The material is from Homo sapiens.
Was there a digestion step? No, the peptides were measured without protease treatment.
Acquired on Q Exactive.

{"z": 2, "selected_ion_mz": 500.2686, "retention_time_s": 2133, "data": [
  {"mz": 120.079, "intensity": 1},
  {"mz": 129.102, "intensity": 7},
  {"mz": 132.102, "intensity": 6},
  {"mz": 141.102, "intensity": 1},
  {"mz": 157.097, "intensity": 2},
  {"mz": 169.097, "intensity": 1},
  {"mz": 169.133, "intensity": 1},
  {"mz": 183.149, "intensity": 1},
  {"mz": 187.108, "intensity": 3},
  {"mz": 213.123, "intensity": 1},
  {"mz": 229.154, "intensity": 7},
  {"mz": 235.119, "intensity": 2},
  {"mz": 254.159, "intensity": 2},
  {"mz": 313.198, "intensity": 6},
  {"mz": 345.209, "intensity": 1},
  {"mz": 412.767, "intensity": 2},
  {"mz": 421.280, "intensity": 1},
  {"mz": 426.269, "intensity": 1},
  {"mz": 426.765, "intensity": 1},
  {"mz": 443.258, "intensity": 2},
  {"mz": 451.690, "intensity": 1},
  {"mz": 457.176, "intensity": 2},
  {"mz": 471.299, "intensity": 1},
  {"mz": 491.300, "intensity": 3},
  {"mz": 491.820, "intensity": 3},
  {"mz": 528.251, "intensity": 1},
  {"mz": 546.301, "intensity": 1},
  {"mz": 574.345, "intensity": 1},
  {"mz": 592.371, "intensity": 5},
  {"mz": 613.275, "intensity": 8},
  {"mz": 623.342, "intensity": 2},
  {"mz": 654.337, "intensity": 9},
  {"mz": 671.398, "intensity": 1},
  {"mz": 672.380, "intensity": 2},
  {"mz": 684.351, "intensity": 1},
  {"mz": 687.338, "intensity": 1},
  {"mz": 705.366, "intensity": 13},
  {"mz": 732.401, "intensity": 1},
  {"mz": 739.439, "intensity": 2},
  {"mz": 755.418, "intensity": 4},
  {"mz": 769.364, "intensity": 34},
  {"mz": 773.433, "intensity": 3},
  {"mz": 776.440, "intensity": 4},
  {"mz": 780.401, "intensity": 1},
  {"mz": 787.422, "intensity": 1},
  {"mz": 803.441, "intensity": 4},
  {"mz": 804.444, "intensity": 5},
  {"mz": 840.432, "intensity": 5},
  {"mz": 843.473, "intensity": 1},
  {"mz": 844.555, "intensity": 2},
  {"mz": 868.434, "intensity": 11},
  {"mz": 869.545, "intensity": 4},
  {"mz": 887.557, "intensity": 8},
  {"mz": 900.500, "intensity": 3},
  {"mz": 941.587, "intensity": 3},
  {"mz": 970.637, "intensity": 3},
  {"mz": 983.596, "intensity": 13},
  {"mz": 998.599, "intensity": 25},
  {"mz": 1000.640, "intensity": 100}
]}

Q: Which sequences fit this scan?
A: GVRPPM[+15.9949]DVL, firm, 99%

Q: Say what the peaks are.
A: a2+ (129.10); y1+ (132.10); b2+ (157.10); b5++ (254.16); b3+ (313.20); int(PPM[+15.9949]D) (457.18); y6-CH4SO+ (623.34); b6+ (654.34); y6+ (687.34); b7-CH4SO+ (705.37); b7+ (769.36); b8+ (868.43)